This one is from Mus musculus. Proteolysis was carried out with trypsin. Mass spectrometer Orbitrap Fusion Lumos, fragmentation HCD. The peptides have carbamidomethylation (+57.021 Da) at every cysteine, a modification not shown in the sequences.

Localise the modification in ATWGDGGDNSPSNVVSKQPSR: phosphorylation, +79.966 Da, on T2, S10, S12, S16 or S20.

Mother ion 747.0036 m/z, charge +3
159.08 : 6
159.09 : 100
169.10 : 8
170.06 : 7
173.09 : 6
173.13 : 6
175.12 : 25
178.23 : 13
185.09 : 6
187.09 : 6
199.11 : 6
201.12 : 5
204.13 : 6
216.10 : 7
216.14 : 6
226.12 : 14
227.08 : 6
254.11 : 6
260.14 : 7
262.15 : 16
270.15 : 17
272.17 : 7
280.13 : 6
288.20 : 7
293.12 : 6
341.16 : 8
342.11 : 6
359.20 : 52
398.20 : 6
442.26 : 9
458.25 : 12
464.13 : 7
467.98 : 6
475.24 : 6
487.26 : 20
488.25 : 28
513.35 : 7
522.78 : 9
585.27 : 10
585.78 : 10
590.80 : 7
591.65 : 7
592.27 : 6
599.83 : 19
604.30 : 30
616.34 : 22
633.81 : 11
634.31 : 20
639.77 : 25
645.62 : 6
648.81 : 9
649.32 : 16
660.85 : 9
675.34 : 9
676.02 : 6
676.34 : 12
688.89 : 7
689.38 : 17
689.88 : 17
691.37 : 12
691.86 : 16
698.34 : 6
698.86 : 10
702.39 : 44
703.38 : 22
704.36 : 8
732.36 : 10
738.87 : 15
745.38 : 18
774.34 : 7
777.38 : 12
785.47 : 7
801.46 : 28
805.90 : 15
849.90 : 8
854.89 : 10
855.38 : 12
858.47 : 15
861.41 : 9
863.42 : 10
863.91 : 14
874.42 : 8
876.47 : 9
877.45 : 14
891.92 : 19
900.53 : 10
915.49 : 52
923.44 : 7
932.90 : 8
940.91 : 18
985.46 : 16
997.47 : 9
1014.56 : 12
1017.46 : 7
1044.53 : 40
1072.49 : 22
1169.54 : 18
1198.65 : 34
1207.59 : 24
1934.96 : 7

Supporting ion data: y11++ at 599.83 and y11 at 1198.65. Fit: S10, not S12. For y6 at 702.39, y7 at 801.46 and y11 at 1198.65, S10 gives a match and placement on S16 gives none. Modification at S10 explains b2 at 173.09 and y16++ at 854.89; modification at T2 does not. The modification sits at S10, so the peptide is ATWGDGGDNS(+79.97)PSNVVSKQPSR.

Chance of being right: 0.90
Fragment assignments:
175.12: y1
262.15: y2
359.20: y3
487.26: y4
702.39: y6
801.46: y7
900.53: y8
1014.56: y9
1198.65: y11
599.83: y11++
854.89: y16++
173.09: b2
691.37: y13-H3PO4++
777.38: y15-H3PO4++
805.90: y16-H3PO4++
863.42: y17-H3PO4++
341.16: b3-H2O
159.09: W immonium